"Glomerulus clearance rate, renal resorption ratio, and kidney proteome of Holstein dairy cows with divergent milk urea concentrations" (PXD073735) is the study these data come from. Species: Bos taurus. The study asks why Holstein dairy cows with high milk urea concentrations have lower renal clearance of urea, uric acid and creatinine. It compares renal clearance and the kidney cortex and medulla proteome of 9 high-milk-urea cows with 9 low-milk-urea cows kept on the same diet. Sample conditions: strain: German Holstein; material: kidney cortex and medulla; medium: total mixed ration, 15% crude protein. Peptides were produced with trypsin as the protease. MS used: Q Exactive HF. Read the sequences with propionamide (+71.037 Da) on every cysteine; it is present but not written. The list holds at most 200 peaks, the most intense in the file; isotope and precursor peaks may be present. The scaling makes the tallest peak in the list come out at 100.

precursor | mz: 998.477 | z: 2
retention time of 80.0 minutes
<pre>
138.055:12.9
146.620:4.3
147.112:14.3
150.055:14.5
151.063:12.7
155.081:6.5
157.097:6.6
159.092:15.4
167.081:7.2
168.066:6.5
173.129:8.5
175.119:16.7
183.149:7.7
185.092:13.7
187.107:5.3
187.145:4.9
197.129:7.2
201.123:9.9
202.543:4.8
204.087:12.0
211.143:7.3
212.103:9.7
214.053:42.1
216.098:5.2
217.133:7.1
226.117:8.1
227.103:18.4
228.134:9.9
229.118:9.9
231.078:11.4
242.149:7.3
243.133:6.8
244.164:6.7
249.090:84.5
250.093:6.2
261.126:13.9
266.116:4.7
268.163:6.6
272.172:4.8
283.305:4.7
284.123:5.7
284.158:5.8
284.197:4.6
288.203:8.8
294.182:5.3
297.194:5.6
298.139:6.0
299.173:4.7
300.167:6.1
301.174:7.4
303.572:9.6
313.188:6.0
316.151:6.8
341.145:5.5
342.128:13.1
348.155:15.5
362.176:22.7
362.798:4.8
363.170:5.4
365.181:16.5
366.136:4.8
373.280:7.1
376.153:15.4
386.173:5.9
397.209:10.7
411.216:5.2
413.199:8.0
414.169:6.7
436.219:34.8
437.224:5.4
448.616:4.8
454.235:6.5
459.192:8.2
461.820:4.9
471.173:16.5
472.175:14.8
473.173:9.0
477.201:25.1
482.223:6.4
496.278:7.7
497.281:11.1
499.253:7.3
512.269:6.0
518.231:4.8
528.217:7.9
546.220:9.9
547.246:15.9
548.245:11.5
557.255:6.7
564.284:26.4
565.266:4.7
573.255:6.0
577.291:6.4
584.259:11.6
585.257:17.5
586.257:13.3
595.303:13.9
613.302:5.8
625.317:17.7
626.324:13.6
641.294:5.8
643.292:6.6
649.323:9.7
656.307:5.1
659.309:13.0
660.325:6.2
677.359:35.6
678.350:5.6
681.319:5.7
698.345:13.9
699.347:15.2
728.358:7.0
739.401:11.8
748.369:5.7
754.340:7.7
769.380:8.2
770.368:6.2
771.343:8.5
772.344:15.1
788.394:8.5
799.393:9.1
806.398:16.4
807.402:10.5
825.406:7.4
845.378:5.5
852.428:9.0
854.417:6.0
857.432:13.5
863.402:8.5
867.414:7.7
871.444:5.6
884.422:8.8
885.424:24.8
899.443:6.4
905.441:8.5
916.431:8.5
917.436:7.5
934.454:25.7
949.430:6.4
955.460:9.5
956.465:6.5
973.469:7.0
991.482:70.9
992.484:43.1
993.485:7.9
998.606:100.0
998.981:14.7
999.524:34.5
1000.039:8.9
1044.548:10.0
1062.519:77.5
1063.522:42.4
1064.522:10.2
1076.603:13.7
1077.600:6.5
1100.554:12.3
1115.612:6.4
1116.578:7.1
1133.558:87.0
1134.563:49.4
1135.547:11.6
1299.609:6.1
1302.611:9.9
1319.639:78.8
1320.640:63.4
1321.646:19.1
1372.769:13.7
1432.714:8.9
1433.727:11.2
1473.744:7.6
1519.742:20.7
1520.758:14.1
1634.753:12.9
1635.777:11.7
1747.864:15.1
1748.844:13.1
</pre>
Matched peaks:
147.112	y1
159.092	imm. W
173.129	internal SL-CO
185.092	b2-CH4SO
201.123	internal SL
229.118	internal LD
231.078	b2-H2O
242.149	internal LQ
243.133	internal EL
249.090	b2
250.093	b2 isotope
261.126	internal M(ox)L
298.139	internal LDS-H2O
313.188	internal LQA
316.151	internal LDS
348.155	y2-NH3
362.176	b3
365.181	y2
376.153	internal M(ox)LD
436.219	y3
437.224	y3 isotope
459.192	b4-H2O
477.201	b4
499.253	internal QELQ
546.220	b5-H2O
547.246	y4-NH3
548.245	y4-NH3 isotope
564.284	y4
659.309	b6-H2O
660.325	y11 2+
677.359	y5
788.394	y6-H2O
799.393	b7-CH4SO
806.398	y6
807.402	y6 isotope
845.378	b7-H2O
863.402	b7
916.431	b8-H2O
917.436	b8-H2O isotope
934.454	y7
973.469	y8-H2O
991.482	y8
992.484	y8 isotope
993.485	y8 2nd isotope
1062.519	y9
1063.522	y9 isotope
1064.522	y9 2nd isotope
1133.558	y10
1134.563	y10 isotope
1302.611	y11-NH3
1319.639	y11
1320.640	y11 isotope
1321.646	y11 2nd isotope
1432.714	y12
1433.727	y12 isotope
1519.742	y13
1520.758	y13 isotope
1634.753	y14
1747.864	y15
Call: TM(ox)LDSLWAAGQELQAW(diox)K
Estimated probability: 90%
Formula: C88H134N22O29S | Theoretical neutral mass: 1994.9408 Da | Backbone bonds with an ion: 15 of 16 | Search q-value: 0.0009 | Source protein: Triokinase/FMN cyclase (TKFC, Q58DK4) | Residues: 494-510 | Taxon: Bos taurus | Order not shown by the fragments: T1-M2